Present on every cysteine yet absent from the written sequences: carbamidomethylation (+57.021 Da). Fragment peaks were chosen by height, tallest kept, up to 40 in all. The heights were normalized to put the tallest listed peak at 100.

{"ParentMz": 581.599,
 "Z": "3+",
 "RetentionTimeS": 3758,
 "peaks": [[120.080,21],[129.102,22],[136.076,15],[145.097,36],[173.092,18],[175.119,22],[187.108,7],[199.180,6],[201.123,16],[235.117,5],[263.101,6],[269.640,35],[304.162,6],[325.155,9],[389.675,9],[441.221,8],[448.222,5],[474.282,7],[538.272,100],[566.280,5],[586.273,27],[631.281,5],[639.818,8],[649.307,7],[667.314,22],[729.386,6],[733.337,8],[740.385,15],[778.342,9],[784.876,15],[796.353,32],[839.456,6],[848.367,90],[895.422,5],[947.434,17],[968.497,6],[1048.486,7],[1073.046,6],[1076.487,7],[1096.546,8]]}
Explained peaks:
y1: 175.119
y2: 304.162
y3: 441.221
y4: 538.272
y4^2: 269.640
y5: 667.314
y6: 796.353
y7: 895.422
y7^2: 448.222
b4: 586.273
b5: 733.337
b6: 848.367
b7: 947.434
b8: 1076.487
y5-H2O: 649.307
y5-H2O^2: 325.155
y6-H2O: 778.342
y6-H2O^2: 389.675
a8: 1048.486
PH internal: 235.117
FD internal: 263.101
imm(F): 120.080
ID: NRWEFDVEEPHER (near certain)
Monoisotopic mass: 1741.7808 Da; Explained intensity: 69%; Backbone bonds with an ion: 9 of 12; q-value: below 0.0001; Source protein: NADH dehydrogenase [ubiquinone] iron-sulfur protein 4, mitochondrial (lpd-5, Q9N4L8); Residues: 142-154; Neutral mass: 1741.775 Da; Stretches of unproven order: N1-E4
Probable second peptide in the scan: TASGEQAQEVHEWIR, 3+, precursor 580.95. Ions: b2 173.092, y3 474.282, y5 740.385, y6 839.456, y7 968.497, y8 1096.546

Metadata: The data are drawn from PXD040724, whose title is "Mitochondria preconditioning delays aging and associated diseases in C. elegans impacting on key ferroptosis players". The material is from Caenorhabditis elegans. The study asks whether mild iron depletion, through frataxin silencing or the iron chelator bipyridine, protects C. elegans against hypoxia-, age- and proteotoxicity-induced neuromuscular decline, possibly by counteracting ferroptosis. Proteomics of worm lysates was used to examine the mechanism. Sample details: material: whole worms; extract: tryptic digest of worm lysate. Proteins were cut into peptides with trypsin. Run on Q Exactive.